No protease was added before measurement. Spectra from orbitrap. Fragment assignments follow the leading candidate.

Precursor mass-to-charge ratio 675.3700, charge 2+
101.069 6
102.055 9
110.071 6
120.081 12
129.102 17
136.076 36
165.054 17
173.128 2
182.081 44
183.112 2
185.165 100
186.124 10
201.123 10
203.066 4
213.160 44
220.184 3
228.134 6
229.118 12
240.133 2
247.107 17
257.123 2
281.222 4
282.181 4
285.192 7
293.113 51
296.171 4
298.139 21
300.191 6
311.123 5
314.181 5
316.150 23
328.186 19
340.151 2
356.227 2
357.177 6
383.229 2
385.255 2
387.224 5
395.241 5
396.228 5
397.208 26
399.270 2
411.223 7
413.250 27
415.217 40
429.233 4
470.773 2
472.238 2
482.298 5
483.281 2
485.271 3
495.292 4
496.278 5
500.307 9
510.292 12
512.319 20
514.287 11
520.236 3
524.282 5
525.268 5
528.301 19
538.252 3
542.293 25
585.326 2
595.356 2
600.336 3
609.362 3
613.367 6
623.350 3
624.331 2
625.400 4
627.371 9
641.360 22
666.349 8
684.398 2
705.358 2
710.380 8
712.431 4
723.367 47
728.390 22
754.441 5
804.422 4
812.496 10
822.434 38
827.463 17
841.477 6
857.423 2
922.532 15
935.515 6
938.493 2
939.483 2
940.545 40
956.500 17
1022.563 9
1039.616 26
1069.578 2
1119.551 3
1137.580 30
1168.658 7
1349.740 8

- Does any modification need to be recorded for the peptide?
  No.

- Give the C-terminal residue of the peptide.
  Tyrosine (Y)

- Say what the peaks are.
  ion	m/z
y1	182.081
y2	311.123
y4	538.252
y5	666.349
y6	723.367
y7	822.434
y8	935.515
y10	1137.580
b2	213.160
b3	328.186
b4	415.217
b5	528.301
b6	627.371
b7	684.398
b8	812.496
b9	940.545
b9++	470.773
b10	1039.616
b11	1168.658
y2-H2O	293.113
y4-H2O	520.236
y6-H2O	705.358
y7-H2O	804.422
b4-H2O	397.208
b5-H2O	510.292
b6-H2O	609.362
b9-H2O	922.532
a2	185.165
a3	300.191
a4	387.224
a5	500.307
int(SL-CO)	173.128
int(SL-H2O)	183.112
int(GK)	186.124
int(SL)	201.123
int(DS)	203.066
int(QV)	228.134
int(ID)	229.118
int(VGK)	285.192
int(IDS-H2O)	298.139
int(GKQ)	314.181
int(IDS)	316.150
int(KQV)	356.227
int(QVE)	357.177
int(VGKQ)	413.250
int(IDSL)	429.233
int(KQVE)	485.271
imm(E)	102.055
imm(Y)	136.076

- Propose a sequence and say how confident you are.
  {"VIDSLVGKQVEY": "99%"}

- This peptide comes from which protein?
  Spindlin-3 (SPIN3, Q5JUX0), residues 205 to 216.

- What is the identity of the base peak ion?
  The peak at m/z 185.165 is assigned to a2, which represents the first 2 residues (VI), charge 1+, minus CO.